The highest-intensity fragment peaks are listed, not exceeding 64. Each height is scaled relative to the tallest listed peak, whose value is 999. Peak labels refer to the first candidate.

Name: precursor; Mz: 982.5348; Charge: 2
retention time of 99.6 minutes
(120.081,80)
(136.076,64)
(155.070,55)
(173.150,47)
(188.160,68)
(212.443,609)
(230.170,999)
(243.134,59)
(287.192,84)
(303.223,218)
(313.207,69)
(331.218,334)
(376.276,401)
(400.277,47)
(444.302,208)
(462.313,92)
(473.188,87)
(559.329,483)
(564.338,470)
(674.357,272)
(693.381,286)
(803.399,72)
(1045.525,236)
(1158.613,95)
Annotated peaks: 230.170 whole tag, 243.134 internal-EL, 303.223 a1, 331.218 b1, 376.276 y1, 444.302 b2, 473.188 internal-LN(deam)DE, 559.329 b3, 564.338 y3, 674.357 b4, 693.381 y4, 803.399 b5, 1045.525 b7, 1158.613 b8
Peptide matches: {"(tmt)-TLN(deam)DELEIIEGMK(tmt)": "99%"}
Mods: a TMT 6/10/11-plex tag on the N-terminus, deamidation on N3 and a TMT 6/10/11-plex tag on K13
Elemental formula: C80[13C]8H148N16[15N]2O29S
Calculated mass: 1963.0589 Da
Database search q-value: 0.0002
From protein: 60 kDa heat shock protein, mitochondrial (Hspd1, P63038)
Position in protein: 206-218
Stretches of unproven order: L6-E7, G11-M12

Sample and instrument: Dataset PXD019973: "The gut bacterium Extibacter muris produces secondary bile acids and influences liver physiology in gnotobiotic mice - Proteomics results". The sample comes from Mus musculus. Sample conditions: material: liver. Protein digestion was performed with trypsin. Mass spectrometer: Q Exactive HF.